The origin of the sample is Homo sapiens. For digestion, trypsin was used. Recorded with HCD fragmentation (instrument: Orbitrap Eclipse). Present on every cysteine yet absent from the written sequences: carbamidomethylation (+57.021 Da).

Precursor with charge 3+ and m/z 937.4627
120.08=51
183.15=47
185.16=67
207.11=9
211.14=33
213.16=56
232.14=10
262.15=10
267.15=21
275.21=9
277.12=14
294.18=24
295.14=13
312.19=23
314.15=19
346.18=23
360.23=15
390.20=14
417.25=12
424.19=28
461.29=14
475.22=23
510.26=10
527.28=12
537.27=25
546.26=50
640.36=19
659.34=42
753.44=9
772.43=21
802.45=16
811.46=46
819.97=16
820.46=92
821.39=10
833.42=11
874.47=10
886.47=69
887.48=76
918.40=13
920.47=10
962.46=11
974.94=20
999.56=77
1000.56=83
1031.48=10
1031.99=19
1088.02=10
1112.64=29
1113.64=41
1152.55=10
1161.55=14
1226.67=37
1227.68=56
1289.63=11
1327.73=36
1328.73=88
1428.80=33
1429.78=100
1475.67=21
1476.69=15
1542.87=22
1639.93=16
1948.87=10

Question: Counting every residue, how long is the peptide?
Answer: Residue count: 23.

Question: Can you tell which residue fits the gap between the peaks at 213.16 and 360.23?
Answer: The gap equals 147.07 and corresponds to phenylalanine (F), which has a residue mass of 147.07.

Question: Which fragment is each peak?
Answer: [(275.21, "y2"), (461.29, "y3"), (833.42, "y6"), (962.46, "y7"), (1161.55, "y9"), (1289.63, "y10"), (1475.67, "y12"), (918.40, "y15++"), (1948.87, "y16"), (974.94, "y16++"), (1031.48, "y17++"), (1088.02, "y18++"), (1152.55, "y19++"), (213.16, "b2"), (360.23, "b3"), (185.16, "a2"), (120.08, "immonium F"), (1031.99, "y17++ isotope")]

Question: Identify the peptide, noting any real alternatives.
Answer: VIFFELILDNMGEQAQEQEDWKK
Est. probability: 99%
Other candidates: n/a
Further peaks fit a co-eluting peptide: FSPLTTNLINLLAENGR (2+, m/z 937.01): y2 232.14, y3 346.18, y4 475.22, y5 546.26, y7 772.43, b8 874.47, y8 886.47, y9 999.56, y10 1112.64, y12 1327.73